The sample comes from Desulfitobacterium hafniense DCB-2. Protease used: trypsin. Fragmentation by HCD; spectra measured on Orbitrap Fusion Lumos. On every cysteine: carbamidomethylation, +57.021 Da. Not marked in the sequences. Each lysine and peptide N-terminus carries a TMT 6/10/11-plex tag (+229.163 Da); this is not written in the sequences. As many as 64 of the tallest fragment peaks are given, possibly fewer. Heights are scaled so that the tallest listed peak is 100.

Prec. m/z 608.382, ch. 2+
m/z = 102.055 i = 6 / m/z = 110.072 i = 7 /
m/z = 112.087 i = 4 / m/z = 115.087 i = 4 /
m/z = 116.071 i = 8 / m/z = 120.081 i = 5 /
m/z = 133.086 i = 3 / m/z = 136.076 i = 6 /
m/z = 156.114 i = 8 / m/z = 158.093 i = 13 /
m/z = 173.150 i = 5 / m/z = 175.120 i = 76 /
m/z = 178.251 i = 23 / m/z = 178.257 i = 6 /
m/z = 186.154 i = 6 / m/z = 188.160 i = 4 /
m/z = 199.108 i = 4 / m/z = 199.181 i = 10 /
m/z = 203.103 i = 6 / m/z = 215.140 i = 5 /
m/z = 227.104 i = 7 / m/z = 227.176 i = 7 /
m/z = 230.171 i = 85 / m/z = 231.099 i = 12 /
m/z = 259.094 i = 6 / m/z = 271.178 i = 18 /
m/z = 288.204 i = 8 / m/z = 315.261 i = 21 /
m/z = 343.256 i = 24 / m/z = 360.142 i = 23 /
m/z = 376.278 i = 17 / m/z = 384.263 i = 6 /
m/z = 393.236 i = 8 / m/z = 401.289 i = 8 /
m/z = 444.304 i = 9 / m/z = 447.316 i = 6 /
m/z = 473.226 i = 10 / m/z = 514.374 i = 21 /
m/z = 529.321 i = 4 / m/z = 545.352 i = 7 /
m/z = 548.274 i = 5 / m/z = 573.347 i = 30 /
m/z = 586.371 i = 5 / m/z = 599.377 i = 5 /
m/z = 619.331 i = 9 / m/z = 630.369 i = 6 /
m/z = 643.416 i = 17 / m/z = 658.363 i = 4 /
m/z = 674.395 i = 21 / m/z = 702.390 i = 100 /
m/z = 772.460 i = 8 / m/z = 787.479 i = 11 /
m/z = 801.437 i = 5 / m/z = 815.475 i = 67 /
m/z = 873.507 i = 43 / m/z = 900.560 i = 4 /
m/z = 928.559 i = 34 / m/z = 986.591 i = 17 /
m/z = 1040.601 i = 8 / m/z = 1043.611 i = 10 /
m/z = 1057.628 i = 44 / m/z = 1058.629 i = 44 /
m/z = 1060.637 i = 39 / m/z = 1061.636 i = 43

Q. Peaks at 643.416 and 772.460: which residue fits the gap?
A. That is a gap of 129.044, so it matches glutamate (E) (residue mass 129.043).

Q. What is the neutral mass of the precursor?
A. 1214.749 Da, from (m/z − 1.00728) × 2.

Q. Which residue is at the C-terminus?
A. Arginine, written R.

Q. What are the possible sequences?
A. ITEEILLR
Conf.: 99%
Alternatives: none close

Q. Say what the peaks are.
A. 702.390 b4 | 230.171 intact tag | 175.120 y1 | 815.475 b5 | 873.507 y7 | 928.559 b6 | 573.347 b3 | 343.256 b1 | 360.142 int TEE | 514.374 y4 | 674.395 a4 | 315.261 a1 | 271.178 y2-NH3 | 643.416 y5 | 158.093 y1-NH3 | 231.099 int TE | 787.479 a5 | 473.226 int TEEI | 199.181 int IL-CO | 444.304 b2 | 288.204 y2 | 401.289 y3 | 772.460 y6 | 227.176 int IL | 545.352 a3 | 102.055 Imm-E | 384.263 y3-NH3 | 259.094 int EE | 203.103 int TE-CO | 599.377 prec-H2O^2+ | 112.087 Imm-R-NH3 | 900.560 a6

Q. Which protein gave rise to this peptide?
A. Phenylalanine--tRNA ligase alpha subunit (pheS, B8G0L8), residues 161 to 168.

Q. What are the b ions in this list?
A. b1, b2, b3, b4, b5 and b6.